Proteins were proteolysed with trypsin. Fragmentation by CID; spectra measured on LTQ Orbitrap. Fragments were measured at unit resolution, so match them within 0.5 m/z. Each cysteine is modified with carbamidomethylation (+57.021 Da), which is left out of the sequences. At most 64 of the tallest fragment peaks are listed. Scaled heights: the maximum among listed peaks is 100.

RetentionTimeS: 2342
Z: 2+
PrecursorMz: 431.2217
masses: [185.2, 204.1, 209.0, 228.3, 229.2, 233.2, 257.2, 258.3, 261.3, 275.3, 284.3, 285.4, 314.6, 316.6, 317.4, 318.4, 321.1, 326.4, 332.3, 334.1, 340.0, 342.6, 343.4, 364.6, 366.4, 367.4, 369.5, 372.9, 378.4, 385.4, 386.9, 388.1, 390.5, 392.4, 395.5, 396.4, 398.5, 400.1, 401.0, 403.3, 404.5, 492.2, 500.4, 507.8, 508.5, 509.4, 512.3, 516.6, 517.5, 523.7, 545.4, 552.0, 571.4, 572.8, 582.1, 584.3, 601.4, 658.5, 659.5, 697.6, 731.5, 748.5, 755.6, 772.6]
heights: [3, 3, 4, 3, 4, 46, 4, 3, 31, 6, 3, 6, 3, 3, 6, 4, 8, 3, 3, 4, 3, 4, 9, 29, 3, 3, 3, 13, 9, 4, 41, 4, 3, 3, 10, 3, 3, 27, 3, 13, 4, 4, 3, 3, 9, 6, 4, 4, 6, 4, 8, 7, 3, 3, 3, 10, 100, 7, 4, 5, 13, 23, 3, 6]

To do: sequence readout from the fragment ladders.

The precursor ion at m/z 431.2217 carries charge 2+, so its neutral mass is 860.429 Da.

From the C-terminus, the y series, with water plus one proton (19.018) as its origin:
y2 204.1: +185.1 = possibly A + N, or G + K/Q
y3 317.4: +113.3 = L/I
y5 601.4: +284.0 = possibly F + H, or H + M(+15.99), or K/Q + R
y6 748.5: +147.1 = F
Whole peptide (MH+) minus the last y ion: 112.9 = L/I

Here is the b series, read from the N-terminus and starting from a proton (1.007):
b2 261.3: +260.3 = possibly E + M, or F + L/I, or L/I + M(+15.99), or P + Y
b4 545.4: +284.1 = possibly F + H, or H + M(+15.99), or K/Q + R
b5 658.5: +113.1 = L/I
b6 772.6: +114.1 = N
How far from the last b ion to MH+ minus water? 70.8 = A

Together the steps give LF[gap 284.1]LNA, with each open stretch written as its mass. I and L are not distinguished.

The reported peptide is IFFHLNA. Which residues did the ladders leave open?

FH accounts for the 284.1 gap (calc. 284.127).
Calculated mass 860.454 Da; observed 860.429 Da.

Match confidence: 95%
Explained peaks: 204.1: y2, 317.4: y3, 601.4: y5, 748.5: y6, 261.3: b2, 545.4: b4, 658.5: b5, 772.6: b6, 386.9: b6^2+, 584.3: y5-NH3, 731.5: y6-NH3, 233.2: a2